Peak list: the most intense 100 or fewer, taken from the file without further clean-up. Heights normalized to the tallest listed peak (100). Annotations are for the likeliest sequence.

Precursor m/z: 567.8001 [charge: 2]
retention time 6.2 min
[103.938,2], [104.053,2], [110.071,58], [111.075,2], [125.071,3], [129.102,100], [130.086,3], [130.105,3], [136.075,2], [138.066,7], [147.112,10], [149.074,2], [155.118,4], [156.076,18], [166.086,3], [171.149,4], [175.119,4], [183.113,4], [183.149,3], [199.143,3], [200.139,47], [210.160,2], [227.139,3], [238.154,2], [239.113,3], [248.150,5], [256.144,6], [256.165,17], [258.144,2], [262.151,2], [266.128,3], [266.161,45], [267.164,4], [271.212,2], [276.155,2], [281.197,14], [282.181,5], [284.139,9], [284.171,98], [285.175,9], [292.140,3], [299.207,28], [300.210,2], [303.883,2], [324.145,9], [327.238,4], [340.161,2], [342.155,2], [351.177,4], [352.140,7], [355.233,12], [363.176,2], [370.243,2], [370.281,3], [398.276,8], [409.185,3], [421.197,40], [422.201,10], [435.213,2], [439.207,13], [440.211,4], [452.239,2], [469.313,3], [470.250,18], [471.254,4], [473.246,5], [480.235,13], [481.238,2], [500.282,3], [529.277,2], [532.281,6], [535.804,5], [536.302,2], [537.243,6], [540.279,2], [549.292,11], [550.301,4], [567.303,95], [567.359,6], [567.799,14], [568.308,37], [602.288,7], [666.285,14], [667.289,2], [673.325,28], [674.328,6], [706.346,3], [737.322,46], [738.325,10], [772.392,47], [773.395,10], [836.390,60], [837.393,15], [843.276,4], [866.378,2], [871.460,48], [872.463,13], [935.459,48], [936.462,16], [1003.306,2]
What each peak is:
y1 175.119
y2 262.151
y3 409.185
y4 537.243
y5 666.285
y6 737.322
y7 836.390
y8 935.459
y9++ 532.281
b2 200.139
b3 299.207
b4 398.276
b5 469.313
y4-CH4SO 473.246
y5-CH4SO 602.288
y6-CH4SO 673.325
y7-CH4SO 772.392
y8-CH4SO 871.460
y9-CH4SO++ 500.282
b2-NH3 183.113
b3-H2O 281.197
b3-NH3 282.181
a3 271.212
a4 370.281
p-CH4SO++ 535.804
p++ 567.799
int. KVV 327.238
Imm-M 104.053
b3 13C 300.210
p-CH4SO++ 13C 536.302
y5 13C 667.289
y6-CH4SO 13C 674.328
y6 13C 738.325
y7-CH4SO 13C 773.395
y7 13C 837.393
y8-CH4SO 13C 872.463
y8 13C 936.462
Plausible peptides:
1. AKVVAEQM(ox)SR (high)
Molecular formula: C46H83N15O16S
Monoisotopic mass: 1133.5863 Da
Precursor error: -0.6 ppm
Share of listed intensity explained: 42%
Bonds covered: 9 of 9
Residues the ladder does not order: none

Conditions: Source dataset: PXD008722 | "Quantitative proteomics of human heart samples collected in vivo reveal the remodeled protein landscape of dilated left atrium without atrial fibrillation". Organism: Homo sapiens. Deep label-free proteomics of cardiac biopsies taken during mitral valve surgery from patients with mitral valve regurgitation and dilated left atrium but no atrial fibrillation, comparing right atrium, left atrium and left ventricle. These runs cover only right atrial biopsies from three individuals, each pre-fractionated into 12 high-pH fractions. Recorded for this sample: material: right atrium biopsy; clinical group: mitral valve regurgitation; fraction: 11. Proteins were subjected to digestion with trypsin. The peptide ions were fragmented by HCD; the mass spectrometer was Q Exactive.